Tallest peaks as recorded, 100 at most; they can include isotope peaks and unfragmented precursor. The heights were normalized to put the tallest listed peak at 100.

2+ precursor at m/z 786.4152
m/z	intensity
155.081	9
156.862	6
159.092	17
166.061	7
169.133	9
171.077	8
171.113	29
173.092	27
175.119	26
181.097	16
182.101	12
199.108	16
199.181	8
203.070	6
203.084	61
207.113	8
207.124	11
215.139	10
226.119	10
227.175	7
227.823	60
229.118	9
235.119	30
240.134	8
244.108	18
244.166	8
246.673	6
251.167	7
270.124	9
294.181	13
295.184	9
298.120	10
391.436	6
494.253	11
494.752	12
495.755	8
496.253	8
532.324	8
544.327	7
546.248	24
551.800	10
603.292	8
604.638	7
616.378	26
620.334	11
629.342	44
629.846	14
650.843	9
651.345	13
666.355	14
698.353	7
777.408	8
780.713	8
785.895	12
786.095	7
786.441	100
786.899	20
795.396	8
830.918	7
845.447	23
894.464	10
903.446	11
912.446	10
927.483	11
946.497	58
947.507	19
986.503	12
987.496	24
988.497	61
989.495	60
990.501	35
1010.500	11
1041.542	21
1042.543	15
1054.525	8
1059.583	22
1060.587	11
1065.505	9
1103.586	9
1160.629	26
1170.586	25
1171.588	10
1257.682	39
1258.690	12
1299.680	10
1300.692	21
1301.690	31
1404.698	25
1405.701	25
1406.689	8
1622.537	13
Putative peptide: WGAPTITNDGVTIAR 99%
Modifications: none | Molecular formula: C69H110N20O22 | Monoisotopic mass: 1570.8104 Da | Mass error: +3.5 ppm | Matched intensity: 24% | Residues the ladder does not order: W1-G2, N8-D9, G10-A14
Interpreted peaks:
ion	m/z
imm(W)	159.092
y1	175.119
internal GAP	226.119
b2	244.108
y6	616.378
y12-H2O++	620.334
y12++	629.342
y12++ iso1	629.846
precursor-H2O++	777.408
y8	845.447
y9	946.497
y9 iso1	947.507
y10	1059.583
y10 iso1	1060.587
y11	1160.629
y12	1257.682
y12 iso1	1258.690

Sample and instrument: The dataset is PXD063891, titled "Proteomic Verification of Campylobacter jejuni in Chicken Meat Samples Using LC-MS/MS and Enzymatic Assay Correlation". Sample details: material: bacterial colonies isolated from retail chicken meat; medium: selective agar, microaerobic, 37 °C; extract: whole-cell lysate, in-gel trypsin digest. Proteolytic enzyme: trypsin. Data acquired on Orbitrap Exploris 240.